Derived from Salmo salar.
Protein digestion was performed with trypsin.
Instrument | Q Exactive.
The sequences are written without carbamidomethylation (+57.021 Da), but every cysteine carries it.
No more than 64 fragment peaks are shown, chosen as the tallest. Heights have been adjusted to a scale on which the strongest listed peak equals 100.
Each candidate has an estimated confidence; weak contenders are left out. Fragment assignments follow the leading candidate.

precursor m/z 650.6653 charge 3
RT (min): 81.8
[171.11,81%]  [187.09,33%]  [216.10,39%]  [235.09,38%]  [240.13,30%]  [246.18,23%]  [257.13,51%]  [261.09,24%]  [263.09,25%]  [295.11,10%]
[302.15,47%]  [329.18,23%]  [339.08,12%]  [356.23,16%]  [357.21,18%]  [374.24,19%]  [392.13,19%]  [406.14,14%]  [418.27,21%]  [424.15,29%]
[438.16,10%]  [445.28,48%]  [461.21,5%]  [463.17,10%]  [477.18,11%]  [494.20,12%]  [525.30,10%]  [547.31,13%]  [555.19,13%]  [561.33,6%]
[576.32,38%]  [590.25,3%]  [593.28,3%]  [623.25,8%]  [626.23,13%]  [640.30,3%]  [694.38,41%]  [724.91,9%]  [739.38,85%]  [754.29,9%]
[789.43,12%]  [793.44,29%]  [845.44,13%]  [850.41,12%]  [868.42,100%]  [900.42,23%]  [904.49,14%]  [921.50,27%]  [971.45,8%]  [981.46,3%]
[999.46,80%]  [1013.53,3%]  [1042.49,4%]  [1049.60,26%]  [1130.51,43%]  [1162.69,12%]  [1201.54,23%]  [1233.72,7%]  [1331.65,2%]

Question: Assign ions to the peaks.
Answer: 216.10 a2, 418.27 y4, 525.30 y9²⁺, 547.31 y5, 694.38 y6, 724.91 y13²⁺, 789.43 y14²⁺, 793.44 y7, 845.44 y15-NH3²⁺, 904.49 y8-NH3, 921.50 y8, 1049.60 y9, 1162.69 y10, 1233.72 y11

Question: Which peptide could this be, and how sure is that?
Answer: NEEENTALKQVFEGTLK 99%
Apparently also in the isolation window: VAMMEYMAQVK (2+), giving 171.11 b2, 246.18 y2, 302.15 b3, 374.24 y3, 445.28 y4, 576.32 y5, 739.38 y6, 868.42 y7, 999.46 y8, 1130.51 y9, 1201.54 y10